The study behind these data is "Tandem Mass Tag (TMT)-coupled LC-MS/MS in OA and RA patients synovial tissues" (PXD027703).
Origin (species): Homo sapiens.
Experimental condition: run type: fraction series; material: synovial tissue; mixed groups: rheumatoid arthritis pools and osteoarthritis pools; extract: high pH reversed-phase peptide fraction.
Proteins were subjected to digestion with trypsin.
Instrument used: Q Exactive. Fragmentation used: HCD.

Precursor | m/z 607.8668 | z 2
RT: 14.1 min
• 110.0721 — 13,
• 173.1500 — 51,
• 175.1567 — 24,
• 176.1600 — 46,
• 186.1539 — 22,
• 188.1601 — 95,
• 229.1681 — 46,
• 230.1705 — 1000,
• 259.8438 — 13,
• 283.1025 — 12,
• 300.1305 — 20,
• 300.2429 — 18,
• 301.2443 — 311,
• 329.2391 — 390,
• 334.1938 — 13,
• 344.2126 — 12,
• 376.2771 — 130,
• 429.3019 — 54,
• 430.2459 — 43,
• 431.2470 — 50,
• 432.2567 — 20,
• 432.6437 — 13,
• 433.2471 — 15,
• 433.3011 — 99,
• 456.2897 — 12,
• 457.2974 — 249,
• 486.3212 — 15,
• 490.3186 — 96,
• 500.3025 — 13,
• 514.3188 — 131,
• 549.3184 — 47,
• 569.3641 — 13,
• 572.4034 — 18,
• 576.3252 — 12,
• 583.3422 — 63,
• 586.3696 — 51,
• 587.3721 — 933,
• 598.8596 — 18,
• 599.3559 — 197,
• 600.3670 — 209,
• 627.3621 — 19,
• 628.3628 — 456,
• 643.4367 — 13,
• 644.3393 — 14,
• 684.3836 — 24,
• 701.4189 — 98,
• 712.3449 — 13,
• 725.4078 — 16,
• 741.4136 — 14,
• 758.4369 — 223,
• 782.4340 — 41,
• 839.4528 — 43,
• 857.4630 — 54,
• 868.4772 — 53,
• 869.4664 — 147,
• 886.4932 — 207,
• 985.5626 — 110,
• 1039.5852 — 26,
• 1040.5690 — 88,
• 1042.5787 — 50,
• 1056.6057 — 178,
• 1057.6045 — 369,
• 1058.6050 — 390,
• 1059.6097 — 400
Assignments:
  230.17 cleaved tag
  300.13 int(QGN)
  301.24 a(1)
  329.24 b(1)
  376.28 y(1)
  429.30 a(2)
  433.30 y(2)
  457.30 b(2)
  486.32 a(3)
  490.32 y(3)
  514.32 b(3)
  569.36 y(4)-H2O
  587.37 y(4)
  598.86 precursor-H2O++
  599.36 precursor-NH3++
  600.37 a(4)
  628.36 b(4)
  684.38 y(5)-NH3
  701.42 y(5)
  725.41 b(5)
  741.41 y(6)-NH3
  758.44 y(6)
  782.43 b(6)
  839.45 b(7)
  869.47 y(7)-NH3
  886.49 y(7)
Putative peptide: (+229.16)-VQGNPGGK(+229.16), firm
PTMs: a TMT 6/10/11-plex tag on the N-terminus and a TMT 6/10/11-plex tag on K8
Formula: C47[13C]8H93N13[15N]2O15
Theoretical neutral mass: 1213.7185 Da
Precursor mass error: +0.5 ppm
Backbone bonds with an ion: 7 of 7
Observed mass: 1213.719 Da
Residues whose order the peaks leave open: none